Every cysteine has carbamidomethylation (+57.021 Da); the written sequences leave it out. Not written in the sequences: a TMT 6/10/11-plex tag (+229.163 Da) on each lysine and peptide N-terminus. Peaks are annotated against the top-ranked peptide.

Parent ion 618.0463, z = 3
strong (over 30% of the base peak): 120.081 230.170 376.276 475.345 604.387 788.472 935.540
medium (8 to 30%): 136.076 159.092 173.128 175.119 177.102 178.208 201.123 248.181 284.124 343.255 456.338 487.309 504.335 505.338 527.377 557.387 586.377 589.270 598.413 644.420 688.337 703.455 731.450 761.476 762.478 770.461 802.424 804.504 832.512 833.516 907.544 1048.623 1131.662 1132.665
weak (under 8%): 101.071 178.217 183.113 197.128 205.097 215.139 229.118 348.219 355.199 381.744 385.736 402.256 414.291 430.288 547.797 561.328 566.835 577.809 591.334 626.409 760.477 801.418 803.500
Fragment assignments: 376.276: y1 +K | 475.345: y2 +V | 604.387: y3 +E | 703.455: y4 +V | 804.504: y5 +T | 343.255: b1 +L | 456.338: b2 +L | 557.387: b3 +T | 644.420: b4 +S | 731.450: b5 +S | 788.472: b6 +G | 935.540: b7 +F | 1048.623: b8 +I | 586.377: y3-18 | 626.409: b4-18 | 770.461: b6-18 | 1131.662: b9-18 | 760.477: a6 | 907.544: a7 | 173.128: int TV-28 | 177.102: int GF-28 | 183.113: int TV-18 | 197.128: int LT-18 | 201.123: int TV | 205.097: int GF | 215.139: int LT | 229.118: int VE | 120.081: imm. F | 230.170: intact tag
Possible identities:
- LLTSSGFITVEVK - 0.99
Chemical formula: C80[13C]8H148N16[15N]2O24
Precursor error: +2.6 ppm
Share of listed intensity explained: 66%
Backbone bonds with an ion: 12 of 12
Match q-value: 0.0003
Protein: Pregnancy zone protein-like (PZP, A0ABI7YCX2)
Protein positions: 93-105
Measured neutral mass: 1851.117 Da
Order not fixed by the main ion series: none

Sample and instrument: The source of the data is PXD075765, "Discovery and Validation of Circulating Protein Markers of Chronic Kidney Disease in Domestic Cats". Sample from Felis catus. Automated serum protein digestion on a liquid handler; nano RP-LC (C18, 50 cm, 180 min) on Orbitrap Fusion Lumos, positive DDA with HCD; cohort 2 used Vanquish Neo and FAIMS Pro (CV -45/-60/-75 V). For digestion, trypsin was used. The instrument was Orbitrap Fusion Lumos.